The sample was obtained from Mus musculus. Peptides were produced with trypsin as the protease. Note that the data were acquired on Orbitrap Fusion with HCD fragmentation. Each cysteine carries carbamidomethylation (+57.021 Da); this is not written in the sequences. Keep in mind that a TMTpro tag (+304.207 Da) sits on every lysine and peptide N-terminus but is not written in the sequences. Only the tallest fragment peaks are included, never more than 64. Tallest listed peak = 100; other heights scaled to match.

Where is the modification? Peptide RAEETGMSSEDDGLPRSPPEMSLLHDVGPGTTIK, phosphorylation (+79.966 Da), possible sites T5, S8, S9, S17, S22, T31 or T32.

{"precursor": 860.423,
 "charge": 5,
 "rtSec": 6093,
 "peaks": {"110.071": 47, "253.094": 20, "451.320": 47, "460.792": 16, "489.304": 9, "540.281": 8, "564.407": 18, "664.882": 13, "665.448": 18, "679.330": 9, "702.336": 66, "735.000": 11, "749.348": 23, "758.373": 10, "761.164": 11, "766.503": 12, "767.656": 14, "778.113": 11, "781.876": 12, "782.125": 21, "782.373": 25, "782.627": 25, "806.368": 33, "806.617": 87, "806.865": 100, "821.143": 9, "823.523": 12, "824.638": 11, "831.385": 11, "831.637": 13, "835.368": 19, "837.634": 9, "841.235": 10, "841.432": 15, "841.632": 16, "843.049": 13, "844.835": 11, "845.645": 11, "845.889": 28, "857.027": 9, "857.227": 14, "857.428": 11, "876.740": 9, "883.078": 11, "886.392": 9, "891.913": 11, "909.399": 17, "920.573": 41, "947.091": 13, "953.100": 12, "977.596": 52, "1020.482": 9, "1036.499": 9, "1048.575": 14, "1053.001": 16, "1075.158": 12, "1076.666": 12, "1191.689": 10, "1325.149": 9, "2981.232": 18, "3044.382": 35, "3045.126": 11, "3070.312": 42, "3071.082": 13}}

S17 bears the modification, and the peptide is RAEETGMSSEDDGLPRS[+79.9663]PPEMSLLHDVGPGTTIK. Modification at S17 explains b17+++ at 735.000, b21+++ at 886.392 and y17++ at 1048.575; modification at S22 does not. The ion evidence from b11++ at 749.348, b12++ at 806.865 and b13++ at 835.368 matches a modified S17 and not a modification on S9. Placement on S17 fits b11++ at 749.348, b12++ at 806.865 and b13++ at 835.368; placement on S8 does not.

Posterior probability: 98%
Annotated peaks: [(806.865, "b12++"), (977.596, "y7"), (451.320, "y1"), (110.071, "H immonium"), (920.573, "y6"), (749.348, "b11++"), (253.094, "internal HD"), (835.368, "b13++"), (564.407, "y2"), (665.448, "y3"), (1053.001, "b17-H3PO4++"), (460.792, "y6++"), (1048.575, "y17++"), (857.227, "precursor-NH3^5 13C"), (664.882, "y10++"), (953.100, "b23+++"), (766.503, "y4"), (823.523, "y5"), (1076.666, "y8"), (891.913, "b14++"), (857.428, "precursor-NH3^5 13C2"), (735.000, "b17+++"), (1191.689, "y9"), (489.304, "y7++"), (679.330, "b16+++"), (886.392, "b21+++"), (857.027, "precursor-NH3^5"), (540.281, "b7++")]